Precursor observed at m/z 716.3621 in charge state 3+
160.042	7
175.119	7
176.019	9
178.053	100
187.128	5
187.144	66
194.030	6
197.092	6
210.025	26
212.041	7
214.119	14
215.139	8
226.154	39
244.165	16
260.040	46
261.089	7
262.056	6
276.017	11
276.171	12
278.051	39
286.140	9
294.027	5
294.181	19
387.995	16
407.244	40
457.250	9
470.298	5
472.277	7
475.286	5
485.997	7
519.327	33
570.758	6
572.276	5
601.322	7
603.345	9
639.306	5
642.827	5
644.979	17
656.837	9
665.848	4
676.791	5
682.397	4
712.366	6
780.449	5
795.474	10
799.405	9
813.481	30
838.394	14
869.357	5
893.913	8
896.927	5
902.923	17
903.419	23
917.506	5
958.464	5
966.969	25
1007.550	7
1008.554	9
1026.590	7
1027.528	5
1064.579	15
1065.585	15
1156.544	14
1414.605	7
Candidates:
1) TLKEAC[+57.0215]DQHGPDLYPKFK	about even
2) TLKEAC[+57.0215]DQHGPDIYPKFK	about even
These differ only by I and L, which have the same mass.
Measured neutral mass: 2146.064 Da
Assignments under the best match:
m/z 187.14: a2
m/z 215.14: b2
m/z 276.17: y2-H2O
m/z 294.18: y2
m/z 472.28: b4
m/z 519.33: y4
m/z 570.76: b10++
m/z 601.32: y10++
m/z 644.98: y16+++
m/z 656.84: y11-NH3++
m/z 676.79: b12++
m/z 682.40: y5
m/z 795.47: y6
m/z 838.39: y14++
m/z 893.91: y15-H2O++
m/z 902.92: y15++
m/z 903.42: y15++ M+1
m/z 958.46: y16-NH3++
m/z 966.97: y16++
m/z 1007.55: y8
m/z 1008.55: y8 M+1
m/z 1064.58: y9
m/z 1065.59: y9 M+1

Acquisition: The study covers Homo sapiens and Mus musculus. The peptides come from proteins digested with trypsin. Acquisition instrument: Q Exactive.